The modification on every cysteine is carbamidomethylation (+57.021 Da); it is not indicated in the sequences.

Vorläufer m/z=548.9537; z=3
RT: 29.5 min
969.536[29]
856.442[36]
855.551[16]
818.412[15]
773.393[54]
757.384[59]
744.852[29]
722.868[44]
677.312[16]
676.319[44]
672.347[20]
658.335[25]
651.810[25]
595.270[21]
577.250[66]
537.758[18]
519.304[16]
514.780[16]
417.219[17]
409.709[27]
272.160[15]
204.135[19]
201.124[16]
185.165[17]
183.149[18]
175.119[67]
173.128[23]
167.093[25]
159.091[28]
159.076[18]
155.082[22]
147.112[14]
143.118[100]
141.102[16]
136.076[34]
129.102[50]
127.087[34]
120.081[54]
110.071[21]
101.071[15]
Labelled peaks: 175.119 -> y(1)+ +R | 417.219 -> y(4)+ +NAG | 577.250 -> y(5)+ +C | 676.319 -> y(6)+ +V | 722.868 -> y(13)++ | 773.393 -> y(14)++ +T | 201.124 -> b(2)+ +VT | 757.384 -> b(7)+ | 969.536 -> b(9)+ +VL | 173.128 -> a(2)+
First choice: VTEGRVDVLVCNAGR (very high)
PTMs: only the fixed ones | Chemical formula: C67H117N23O23S | Precursor mass error: -1.3 ppm | Explained intensity: 35% | Bonds covered: 7 of 14 | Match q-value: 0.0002 | Protein: Estradiol 17-beta-dehydrogenase (HSD17B1, A0A5K1UDC8) | Residues: 80-94 | Protein's organism: Equus caballus | Residues the ladder does not order: E3-D7, V8-L9, N12-G14

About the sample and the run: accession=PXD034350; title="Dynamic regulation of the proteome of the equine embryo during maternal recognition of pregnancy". The sample is from Equus caballus. Conditions of this sample: material: embryo (conceptus). Digestion: trypsin. Fragmentation by HCD; spectra measured on Q Exactive HF.